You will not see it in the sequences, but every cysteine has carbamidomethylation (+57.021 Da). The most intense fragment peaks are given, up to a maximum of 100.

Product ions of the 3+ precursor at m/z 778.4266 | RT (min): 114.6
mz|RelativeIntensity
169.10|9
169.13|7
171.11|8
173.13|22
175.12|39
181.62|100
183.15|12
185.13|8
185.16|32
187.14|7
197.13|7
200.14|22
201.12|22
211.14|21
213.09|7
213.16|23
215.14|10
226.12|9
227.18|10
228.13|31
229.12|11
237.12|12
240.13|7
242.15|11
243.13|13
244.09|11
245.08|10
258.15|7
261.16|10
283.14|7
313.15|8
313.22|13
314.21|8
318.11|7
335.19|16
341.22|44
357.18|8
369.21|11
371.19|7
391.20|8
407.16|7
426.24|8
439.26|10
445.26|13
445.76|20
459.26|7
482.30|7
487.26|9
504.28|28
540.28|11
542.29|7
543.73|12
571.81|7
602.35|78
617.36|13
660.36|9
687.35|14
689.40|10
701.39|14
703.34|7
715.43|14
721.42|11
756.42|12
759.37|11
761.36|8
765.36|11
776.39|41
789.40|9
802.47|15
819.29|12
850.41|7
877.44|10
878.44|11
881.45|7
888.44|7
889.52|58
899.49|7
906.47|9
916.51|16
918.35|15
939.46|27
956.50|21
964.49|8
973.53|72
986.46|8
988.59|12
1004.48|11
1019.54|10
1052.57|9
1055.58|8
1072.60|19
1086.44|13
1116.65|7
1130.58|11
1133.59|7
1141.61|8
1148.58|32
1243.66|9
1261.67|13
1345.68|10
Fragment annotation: 335.19 is y3 +TSK, 602.35 is y6 +PGI, 715.43 is y7 +L, 802.47 is y8 +S, 916.51 is y9 +N, 973.53 is y10 +G, 1072.60 is y11 +V, 213.16 is b2 +VL, 314.21 is b3 +T, 906.47 is b8, 1019.54 is b9 +L, 1148.58 is b10 +E, 1261.67 is b11 +L, 899.49 is y9-NH3, 956.50 is y10-NH3, 1055.58 is y11-NH3, 482.30 is b5-H2O, 888.44 is b8-H2O, 1130.58 is b10-H2O, 1243.66 is b11-H2O, 185.16 is a2, 369.21 is int. PGIT, 407.16 is int. DQY
Top candidate: VLTSVDQYLELVGNSLPGITSK (near certain, 99%)
Error: +2.3 ppm
Bonds covered: 12 of 21
Protein: Niban apoptosis regulator 2 (Niban2, A0A8C2M9G1)
Location: 124-145
Protein's organism: Cricetulus griseus
Observed mass: 2332.258 Da
Order taken from the database: V1-L2, S4-Y8, P17-I19, T20-K22

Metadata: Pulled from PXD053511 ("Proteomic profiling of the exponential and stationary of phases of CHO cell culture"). This sample is of Cricetulus griseus origin. Recorded for this sample: strain: CHO-K1GS (non-antibody producing); material: cell pellet; medium: CD FortiCHO with 4 mM L-glutamine; treatment: cycloheximide before harvest; dose: 100 µg/ml for 5 min; time: 96 h (exponential phase). Enzymatic digestion was performed using trypsin. Instrument: Orbitrap Eclipse, HCD.